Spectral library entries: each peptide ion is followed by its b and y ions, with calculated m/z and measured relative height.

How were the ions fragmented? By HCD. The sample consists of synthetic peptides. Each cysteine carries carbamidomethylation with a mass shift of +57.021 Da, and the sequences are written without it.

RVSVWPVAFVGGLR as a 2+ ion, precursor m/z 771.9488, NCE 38
mass=288.203;height=100 (y2)
mass=915.541;height=100 (y9)
mass=175.119;height=84 (y1)
mass=1101.620;height=38 (y10)
mass=1287.721;height=32 (y12)
mass=628.357;height=31 (b5)
mass=895.515;height=29 (b8)
mass=1042.583;height=28 (b9)
mass=1386.789;height=28 (y13)
mass=644.364;height=15 (y12 2+)
mass=1200.689;height=14 (y11)
mass=442.277;height=13 (b4)
mass=719.420;height=13 (y7)
mass=824.478;height=12 (b7)
mass=1255.695;height=12 (b12)
mass=448.261;height=11 (b8 2+)
mass=1198.673;height=10 (b11)
mass=818.488;height=9 (y8)
mass=343.209;height=8 (b3)
mass=402.246;height=8 (y4)
mass=412.742;height=8 (b7 2+)
mass=648.383;height=8 (y6)
mass=345.224;height=6 (y3)
mass=1141.652;height=6 (b10)
mass=256.177;height=5 (b2)
mass=501.314;height=5 (y5)
mass=725.409;height=4 (b6)
mass=1368.779;height=4 (b13)

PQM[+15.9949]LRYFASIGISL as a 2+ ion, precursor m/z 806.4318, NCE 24
mass=640.826;height=100 (b11 2+)
mass=697.368;height=43 (b12 2+)
mass=740.884;height=30 (b13 2+)
mass=219.134;height=28 (y2)
mass=1280.646;height=20 (b11)
mass=1223.624;height=19 (b10)
mass=555.774;height=17 (b9 2+)
mass=1023.508;height=12 (b8)
mass=612.316;height=10 (b10 2+)
mass=1110.540;height=10 (b9)
mass=1393.730;height=9 (b12)
mass=389.239;height=7 (y4)
mass=952.471;height=6 (b7)
mass=512.258;height=5 (b8 2+)
mass=589.356;height=5 (y6)
mass=226.119;height=4 (b2)
mass=502.324;height=4 (y5)
mass=332.218;height=3 (y3)
mass=805.403;height=3 (b6)
mass=1386.745;height=3 (y12)
mass=132.102;height=2 (y1)
mass=373.154;height=2 (b3)
mass=642.339;height=2 (b5)
mass=660.393;height=2 (y7)
mass=807.461;height=1 (y8)
mass=1126.625;height=1 (y10)

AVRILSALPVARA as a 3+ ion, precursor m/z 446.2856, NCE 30
mass=513.314;height=100 (y5)
mass=711.451;height=56 (b7)
mass=257.161;height=44 (y5 2+)
mass=416.262;height=17 (y4)
mass=824.535;height=13 (b8)
mass=317.193;height=11 (y3)
mass=640.414;height=7 (b6)
mass=327.214;height=2 (b3)
mass=553.382;height=2 (b5)
mass=626.398;height=2 (y6)
mass=246.156;height=1 (y2)
mass=356.229;height=1 (b7 2+)
mass=440.298;height=1 (b4)

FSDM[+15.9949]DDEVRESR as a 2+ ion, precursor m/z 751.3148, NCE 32
mass=262.151;height=100 (y2)
mass=445.720;height=100 (y7 2+)
mass=388.206;height=79 (y6 2+)
mass=576.751;height=63 (y9 2+)
mass=175.119;height=28 (y1)
mass=775.406;height=20 (y6)
mass=1240.479;height=18 (b10)
mass=391.194;height=15 (y3)
mass=503.233;height=13 (y8 2+)
mass=235.108;height=11 (b2)
mass=350.135;height=10 (b3)
mass=646.363;height=9 (y5)
mass=890.433;height=9 (y7)
mass=612.197;height=8 (b5)
mass=634.265;height=7 (y10 2+)
mass=677.781;height=5 (y11 2+)
mass=1327.511;height=5 (b11)
mass=727.224;height=4 (b6)

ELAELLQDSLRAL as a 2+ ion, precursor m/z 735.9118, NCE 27
mass=802.442;height=100 (y7)
mass=915.526;height=93 (y8)
mass=1228.690;height=52 (y11)
mass=1028.610;height=48 (y9)
mass=674.383;height=42 (y6)
mass=556.298;height=34 (b5)
mass=243.134;height=32 (b2)
mass=559.356;height=32 (y5)
mass=1157.652;height=32 (y10)
mass=670.364;height=30 (b12 2+)
mass=314.171;height=29 (b3)
mass=359.240;height=28 (y3)
mass=132.102;height=27 (y1)
mass=443.214;height=25 (b4)
mass=669.382;height=17 (b6)
mass=472.324;height=15 (y4)
mass=634.846;height=12 (b11 2+)
mass=203.139;height=10 (y2)
mass=614.848;height=9 (y11 2+)

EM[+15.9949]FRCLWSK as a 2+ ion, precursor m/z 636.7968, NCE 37
mass=234.145;height=100 (y2)
mass=147.113;height=58 (y1)
mass=853.370;height=29 (b6)
mass=420.224;height=23 (y3)
mass=740.285;height=14 (b5)
mass=996.508;height=13 (y7)
mass=1039.449;height=10 (b7)
mass=498.758;height=7 (y7 2+)
mass=693.339;height=7 (y5)
mass=849.440;height=7 (y6)
mass=277.085;height=6 (b2)
mass=580.255;height=5 (b4)
mass=370.646;height=3 (b5 2+)
mass=533.308;height=3 (y4)

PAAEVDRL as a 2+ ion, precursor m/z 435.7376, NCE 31
mass=773.415;height=100 (y7)
mass=702.378;height=87 (y6)
mass=169.097;height=37 (b2)
mass=631.341;height=21 (y5)
mass=288.203;height=18 (y2)
mass=502.298;height=18 (y4)
mass=240.134;height=10 (b3)
mass=403.230;height=5 (y3)
mass=369.177;height=4 (b4)
mass=132.102;height=2 (y1)

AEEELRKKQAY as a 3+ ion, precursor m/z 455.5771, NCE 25
mass=582.822;height=100 (y9 2+)
mass=647.344;height=46 (y10 2+)
mass=201.087;height=17 (b2)
mass=518.301;height=8 (y8 2+)
mass=453.780;height=6 (y7 2+)
mass=592.325;height=5 (b10 2+)
mass=182.081;height=3 (y1)
mass=556.807;height=2 (b9 2+)
mass=509.272;height=1 (y4)

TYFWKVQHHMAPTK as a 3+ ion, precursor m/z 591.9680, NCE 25
mass=755.393;height=100 (y12 2+)
mass=681.859;height=38 (y11 2+)
mass=265.118;height=27 (b2)
mass=588.819;height=15 (y10 2+)
mass=342.679;height=8 (y6 2+)
mass=345.213;height=8 (y3)
mass=412.187;height=8 (b3)
mass=524.771;height=8 (y9 2+)
mass=547.291;height=8 (y5)
mass=684.350;height=8 (y6)
mass=814.396;height=8 (b13 2+)
mass=147.113;height=4 (y1)
mass=614.307;height=4 (b9 2+)
mass=715.345;height=4 (b11 2+)
mass=836.924;height=4 (y13 2+)

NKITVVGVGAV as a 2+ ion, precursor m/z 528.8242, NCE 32
mass=712.435;height=100 (b7)
mass=118.086;height=63 (y1)
mass=868.525;height=46 (b9)
mass=189.123;height=33 (y2)
mass=556.345;height=29 (b5)
mass=655.414;height=27 (b6)
mass=246.145;height=24 (y3)
mass=356.229;height=24 (b3)
mass=811.504;height=22 (b8)
mass=243.145;height=18 (b2)
mass=356.721;height=17 (b7 2+)
mass=939.562;height=16 (b10)
mass=457.277;height=14 (b4)
mass=406.255;height=11 (b8 2+)
mass=501.303;height=11 (y6)
mass=402.235;height=9 (y5)
mass=434.766;height=9 (b9 2+)
mass=345.213;height=6 (y4)
mass=600.372;height=2 (y7)

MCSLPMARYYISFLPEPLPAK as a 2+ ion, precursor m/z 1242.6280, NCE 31
mass=315.203;height=100 (y3)
mass=525.340;height=36 (y5)
mass=751.435;height=29 (y7)
mass=1733.821;height=24 (b14)
mass=1959.917;height=14 (b16)
mass=147.113;height=11 (y1)
mass=218.150;height=8 (y2)
mass=1620.737;height=8 (b13)
mass=379.110;height=7 (b3)
mass=292.078;height=5 (b2)
mass=864.519;height=5 (y8)
mass=1386.637;height=5 (b11)
mass=428.287;height=3 (y4)
mass=997.034;height=3 (y17 2+)
mass=1098.619;height=3 (y10)
mass=1473.669;height=3 (b12)
mass=737.338;height=2 (b12 2+)
mass=947.426;height=2 (b8)
mass=1273.553;height=2 (b10)
mass=1993.062;height=2 (y17)
mass=492.194;height=1 (b4)
mass=637.280;height=1 (b10 2+)
mass=810.872;height=1 (b13 2+)
mass=867.414;height=1 (b14 2+)
mass=1053.576;height=1 (y18 2+)

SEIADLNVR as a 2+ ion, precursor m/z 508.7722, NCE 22
mass=687.378;height=100 (y6)
mass=217.082;height=89 (b2)
mass=800.462;height=63 (y7)
mass=616.341;height=49 (y5)
mass=400.735;height=46 (y7 2+)
mass=330.166;height=38 (b3)
mass=501.314;height=15 (y4)
mass=388.230;height=12 (y3)
mass=401.203;height=7 (b4)
mass=516.230;height=5 (b5)
mass=175.119;height=3 (y1)
mass=274.187;height=3 (y2)
mass=465.256;height=2 (y8 2+)
mass=629.314;height=2 (b6)

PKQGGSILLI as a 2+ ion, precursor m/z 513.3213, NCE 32
mass=781.457;height=100 (b8)
mass=668.373;height=60 (b7)
mass=245.186;height=41 (y2)
mass=132.102;height=22 (y1)
mass=894.541;height=22 (b9)
mass=391.232;height=12 (b8 2+)
mass=226.155;height=11 (b2)
mass=334.690;height=11 (b7 2+)
mass=555.289;height=9 (b6)
mass=354.214;height=6 (b3)
mass=447.774;height=3 (b9 2+)
mass=468.257;height=3 (b5)
mass=411.235;height=1 (b4)
mass=928.583;height=1 (y9)

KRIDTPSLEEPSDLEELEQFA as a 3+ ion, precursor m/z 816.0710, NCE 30
mass=920.452;height=100 (b16 2+)
mass=237.123;height=76 (y2)
mass=976.994;height=50 (b17 2+)
mass=1105.545;height=48 (b19 2+)
mass=1041.516;height=44 (b18 2+)
mass=855.931;height=43 (b15 2+)
mass=585.312;height=38 (b10 2+)
mass=791.410;height=33 (b14 2+)
mass=734.868;height=28 (b13 2+)
mass=520.790;height=21 (b9 2+)
mass=1169.616;height=21 (b10)
mass=1040.573;height=13 (b9)
mass=513.314;height=12 (b4)
mass=456.269;height=11 (b8 2+)
mass=365.182;height=6 (y3)
mass=614.362;height=6 (b5)
mass=798.447;height=6 (b7)
mass=399.727;height=4 (b7 2+)
mass=356.211;height=2 (b6 2+)
mass=607.309;height=2 (y5)
mass=633.838;height=2 (b11 2+)
mass=677.354;height=2 (b12 2+)
mass=1277.590;height=2 (y11)